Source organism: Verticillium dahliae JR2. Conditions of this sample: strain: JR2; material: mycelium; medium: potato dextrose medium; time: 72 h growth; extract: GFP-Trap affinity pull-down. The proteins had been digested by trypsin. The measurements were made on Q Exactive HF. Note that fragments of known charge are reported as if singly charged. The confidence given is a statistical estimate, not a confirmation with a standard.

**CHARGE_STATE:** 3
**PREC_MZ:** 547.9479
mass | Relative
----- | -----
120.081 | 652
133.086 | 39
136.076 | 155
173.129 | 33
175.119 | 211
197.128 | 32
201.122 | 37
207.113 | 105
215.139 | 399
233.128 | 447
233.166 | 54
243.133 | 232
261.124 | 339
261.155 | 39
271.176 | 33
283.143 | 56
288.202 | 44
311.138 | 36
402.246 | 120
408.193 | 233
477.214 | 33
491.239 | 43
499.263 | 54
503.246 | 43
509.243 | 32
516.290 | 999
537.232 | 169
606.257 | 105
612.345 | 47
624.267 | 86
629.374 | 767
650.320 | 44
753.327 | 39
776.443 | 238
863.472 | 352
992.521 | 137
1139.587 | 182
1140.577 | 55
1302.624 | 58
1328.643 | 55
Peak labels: 120.081 Imm-F | 136.076 Imm-Y | 175.119 y1 | 215.139 a2 | 233.128 internal-PY-28 | 243.133 b2 | 261.124 internal-PY | 271.176 y2-17 | 283.143 internal-YF-28 | 288.202 y2 | 311.138 internal-YF | 402.246 y3 | 408.193 internal-PYF | 499.263 y4-17 | 503.246 b4 | 516.290 y4 | 537.232 internal-EPYF | 612.345 y5-17 | 624.267 internal-PYFES | 629.374 y5 | 650.320 b5 | 776.443 y6 | 863.472 y7 | 992.521 y8 | 1139.587 y9
Possible peptides:
  LEPYFESFINNLR (secure)
Molecular formula: C77H112N18O22; Protein: Keratin, type II cytoskeletal 1 (KRT1, P04264); Residues: 227-239; Neutral mass: 1640.822 Da; Stretches of unproven order: L1-E2, P3-Y4